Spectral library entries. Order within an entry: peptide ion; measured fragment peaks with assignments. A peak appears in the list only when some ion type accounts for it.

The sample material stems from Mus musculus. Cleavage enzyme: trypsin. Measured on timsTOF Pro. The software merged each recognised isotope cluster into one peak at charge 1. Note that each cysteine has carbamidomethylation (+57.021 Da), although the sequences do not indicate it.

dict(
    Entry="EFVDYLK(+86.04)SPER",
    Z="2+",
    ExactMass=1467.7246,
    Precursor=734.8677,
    peak_list=[(249.119, 0.02, "a(2)"), (259.108, 0.01, "b(2)-H2O"), (358.180, 0.02, "b(3)-H2O"), (376.188, 0.02, "b(3)"), (401.209, 0.02, "y(3)"), (473.204, 0.06, "b(4)-H2O"), (488.244, 0.17, "y(4)"), (491.215, 0.02, "b(4)"), (491.248, 0.02, "b(7)²⁺"), (547.269, 0.01, "y(8)²⁺"), (636.267, 0.04, "b(5)-H2O"), (654.273, 0.04, "b(5)"), (702.376, 0.28, "y(5)"), (749.347, 0.05, "b(6)-H2O"), (767.351, 0.05, "b(6)"), (815.459, 0.18, "y(6)"), (953.494, 0.02, "a(7)"), (963.490, 0.02, "b(7)-H2O"), (978.520, 0.05, "y(7)"), (981.495, 0.05, "b(7)"), (1050.515, 0.02, "b(8)-H2O"), (1068.519, 0.01, "b(8)"), (1093.551, 0.10, "y(8)"), (1192.619, 0.05, "y(9)"), (1468.734, 1.00, "precursor")]
)
How sure: strong